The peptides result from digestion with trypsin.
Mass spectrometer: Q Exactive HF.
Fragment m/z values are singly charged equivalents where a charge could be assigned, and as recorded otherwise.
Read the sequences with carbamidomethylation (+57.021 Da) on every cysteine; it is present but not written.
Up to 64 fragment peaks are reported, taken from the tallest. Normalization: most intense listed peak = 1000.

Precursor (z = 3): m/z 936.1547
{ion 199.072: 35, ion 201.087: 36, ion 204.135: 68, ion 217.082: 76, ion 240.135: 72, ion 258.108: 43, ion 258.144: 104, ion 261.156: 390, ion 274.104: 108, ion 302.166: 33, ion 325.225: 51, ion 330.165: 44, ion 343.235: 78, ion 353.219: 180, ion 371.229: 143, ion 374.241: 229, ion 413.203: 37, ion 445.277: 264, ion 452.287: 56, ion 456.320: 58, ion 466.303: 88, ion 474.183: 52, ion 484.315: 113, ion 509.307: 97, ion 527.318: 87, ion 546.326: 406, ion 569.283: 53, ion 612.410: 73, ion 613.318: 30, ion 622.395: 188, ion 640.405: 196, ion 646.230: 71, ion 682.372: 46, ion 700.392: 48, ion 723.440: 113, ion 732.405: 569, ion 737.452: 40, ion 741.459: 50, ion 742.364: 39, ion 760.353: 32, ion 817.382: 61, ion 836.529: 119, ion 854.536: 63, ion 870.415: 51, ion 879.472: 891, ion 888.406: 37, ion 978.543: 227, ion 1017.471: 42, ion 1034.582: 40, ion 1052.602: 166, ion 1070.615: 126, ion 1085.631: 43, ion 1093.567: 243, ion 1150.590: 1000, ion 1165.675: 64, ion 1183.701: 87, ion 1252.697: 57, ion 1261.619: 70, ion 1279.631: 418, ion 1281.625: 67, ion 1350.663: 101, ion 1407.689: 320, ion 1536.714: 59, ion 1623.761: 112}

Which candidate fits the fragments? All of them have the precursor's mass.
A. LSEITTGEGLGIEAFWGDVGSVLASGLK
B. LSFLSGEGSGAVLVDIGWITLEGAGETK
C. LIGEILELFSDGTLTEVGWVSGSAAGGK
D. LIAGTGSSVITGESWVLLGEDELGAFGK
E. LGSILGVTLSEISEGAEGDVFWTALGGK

Candidate E: LGSILGVTLSEISEGAEGDVFWTALGGK. Looking at matched b and y ions, we get 1 for A, 1 for B, 2 for C, 2 for D and 22 for E.

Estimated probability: 0.99
Explained peaks: 1150.59 y11; 879.47 y8; 732.41 y7; 1279.63 y12; 546.33 y6; 261.16 y3; 1407.69 y14; 445.28 y5; 1093.57 y10; 374.24 y4; 978.54 y9; 640.41 b7; 622.40 b7-H2O; 353.22 b4-H2O; 1052.60 b11-H2O; 371.23 b4; 1070.62 b11; 836.53 b9-H2O; 723.44 b8-H2O; 484.32 b5; 1623.76 y16; 274.10 int. SEG; 258.14 b3; 1350.66 y13; 466.30 b5-H2O; 1183.70 b12; 343.24 a4; 217.08 int. SE; 612.41 a7; 240.14 b3-H2O; 1261.62 y12-H2O; 204.14 y2; 1165.68 b12-H2O; 854.54 b9; 456.32 a5; 741.46 b8; 330.17 int. LSE; 258.11 int. EGA; 201.09 int. AE; 199.07 int. SE-H2O; 760.35 y15-NH3^2